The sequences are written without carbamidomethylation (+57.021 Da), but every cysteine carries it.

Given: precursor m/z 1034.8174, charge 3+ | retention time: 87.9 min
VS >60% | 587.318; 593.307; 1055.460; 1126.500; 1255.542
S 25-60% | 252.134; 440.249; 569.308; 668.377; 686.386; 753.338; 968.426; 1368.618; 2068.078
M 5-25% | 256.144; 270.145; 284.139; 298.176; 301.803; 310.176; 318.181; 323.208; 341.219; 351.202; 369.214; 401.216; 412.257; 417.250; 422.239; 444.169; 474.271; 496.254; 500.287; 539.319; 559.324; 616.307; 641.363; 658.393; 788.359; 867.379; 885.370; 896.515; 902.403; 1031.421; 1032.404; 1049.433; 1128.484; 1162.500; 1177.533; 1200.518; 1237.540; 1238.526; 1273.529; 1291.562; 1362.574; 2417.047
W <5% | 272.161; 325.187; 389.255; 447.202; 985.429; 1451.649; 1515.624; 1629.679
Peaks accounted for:
y9: 1126.500
y4: 593.307
y10: 1255.542
b6: 587.318
y8: 1055.460
b6-H2O: 569.308
b7: 686.386
b7-H2O: 668.377
y11: 1368.618
y7: 968.426
b3-H2O: 252.134
b5: 440.249
y5: 753.338
b4-H2O: 351.202
y6: 867.379
y21: 2417.047
b3: 270.145
y2: 310.176
b4: 369.214
a7: 658.393
b5-H2O: 422.239
int VAF: 318.181
a6: 559.324
int PW: 284.139
int VAFV: 417.250
int PISGFN: 616.307
y10-H2O: 1237.540
a4: 341.219
int PW-CO: 256.144
int CPW: 444.169
a5: 412.257
int PIS: 298.176
y3: 496.254
b9: 896.515
y21-NH3++: 1200.518
int PWY: 447.202
int ATV: 272.161
Best hit: PATVAFVPISGFNGDNM(+15.99)LEASTNCPWYK
Posterior probability: 0.98
Mods: oxidation on M17; Molecular formula: C139H204N34O43S2; Calculated monoisotopic mass: 3101.4263 Da; Precursor error: +1.3 ppm; Backbone bonds with an ion: 16 of 27; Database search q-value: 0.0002; Precursor neutral mass: 3101.430 Da; Order not shown by the fragments: P1-T3, P8-I9, S10-M17, Y27-K28

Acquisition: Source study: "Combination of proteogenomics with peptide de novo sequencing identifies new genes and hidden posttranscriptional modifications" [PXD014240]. Species of origin: Sordaria macrospora. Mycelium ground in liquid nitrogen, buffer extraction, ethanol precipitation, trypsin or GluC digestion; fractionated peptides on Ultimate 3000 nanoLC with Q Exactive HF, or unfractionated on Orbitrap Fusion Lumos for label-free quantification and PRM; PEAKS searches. The sample: strain: R19027 (wild type); genotype: wild type; genome: PRJNA391581; material: mycelium; time: 7 days; medium: BMM liquid medium; method: trypsin digestion, pH 8. Protein cleavage by trypsin.